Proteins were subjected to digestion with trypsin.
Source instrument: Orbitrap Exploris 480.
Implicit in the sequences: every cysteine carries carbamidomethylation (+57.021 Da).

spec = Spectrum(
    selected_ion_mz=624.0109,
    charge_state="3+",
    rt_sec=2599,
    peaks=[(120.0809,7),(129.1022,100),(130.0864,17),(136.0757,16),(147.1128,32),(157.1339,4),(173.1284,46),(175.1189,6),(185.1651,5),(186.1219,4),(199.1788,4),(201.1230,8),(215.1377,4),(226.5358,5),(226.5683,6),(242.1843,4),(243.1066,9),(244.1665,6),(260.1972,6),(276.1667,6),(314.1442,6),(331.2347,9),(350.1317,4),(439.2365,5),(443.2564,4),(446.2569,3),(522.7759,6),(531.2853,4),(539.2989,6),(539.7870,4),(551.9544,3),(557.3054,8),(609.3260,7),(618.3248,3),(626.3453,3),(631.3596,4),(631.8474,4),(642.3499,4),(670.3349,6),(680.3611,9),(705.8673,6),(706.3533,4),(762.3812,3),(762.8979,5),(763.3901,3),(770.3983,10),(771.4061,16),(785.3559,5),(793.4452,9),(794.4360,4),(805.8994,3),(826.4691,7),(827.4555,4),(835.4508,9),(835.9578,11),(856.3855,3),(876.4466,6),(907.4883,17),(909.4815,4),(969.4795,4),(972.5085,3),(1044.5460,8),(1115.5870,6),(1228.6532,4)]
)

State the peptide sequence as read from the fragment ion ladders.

For the precursor at m/z 624.0109 in charge state 3+, the neutral mass is 1869.011 Da.

The y series goes from the C-terminus, and its starting value is water plus a proton (19.018):
y1 147.1128: +128.0950 = K
y2 260.1972: +113.0844 = L/I
y3 331.2347: +71.0375 = A
y4 446.2569: +115.0222 = D
y5 609.3260: +163.0691 = Y
y6 680.3611: +71.0351 = A
y7 793.4452: +113.0841 = L/I
y8 907.4883: +114.0431 = N
y9 1044.5460: +137.0577 = H
y10 1115.5870: +71.0410 = A
y11 1228.6532: +113.0662 = L/I
Spacing between the final y ion and MH+: 641.36 = an open gap

b ions read from the N-terminal end; the starting point is a proton (1.007):
b2 201.1230: +200.1157 = perhaps L/I + S, or T + V (order unknown)
b4 443.2564: +242.1334 = perhaps E + L/I, or K + N (order unknown)
b6 642.3499: +199.0935 = perhaps A + Q (order unknown)
b8 826.4691: +184.1192 = perhaps A + L/I (order unknown)

Partial sequence: [gap 200.1157][gap 242.1334][gap 199.0935]LAHNLAYDALK. Leu and Ile weigh the same, so both are written L.

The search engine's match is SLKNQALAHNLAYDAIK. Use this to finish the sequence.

200.1157 Da is SL, whose residues add up to 200.116.
242.1334 Da is KN, whose residues add up to 242.138.
199.0935 Da is QA, whose residues add up to 199.096.
The whole peptide comes to 1869.011 Da, against 1869.011 measured.

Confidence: 0.99
Fragment ions: y1-H2O (129.1022); y1-NH3 (130.0864); Y immonium (136.0757); y1 (147.1128); a2 (173.1284); b2 (201.1230); y2-H2O (242.1843); internal-NQ (243.1066); y2 (260.1972); internal-NQA (314.1442); y3 (331.2347); internal-AYD (350.1317); b4 (443.2564); y4 (446.2569); y9++ (522.7759); b10++ (539.2989); y15+++ (557.3054); y5 (609.3260); p-NH3+++ (618.3248); b12++ (631.3596); b6 (642.3499); y6 (680.3611); y13-NH3++ (705.8673); y14-NH3++ (762.8979); b14++ (770.3983); y14++ (771.4061); y7 (793.4452); b8 (826.4691); y15++ (835.4508); y15++ M+1 (835.9578); y8 (907.4883); y9 (1044.5460); y10 (1115.5870); y11 (1228.6532)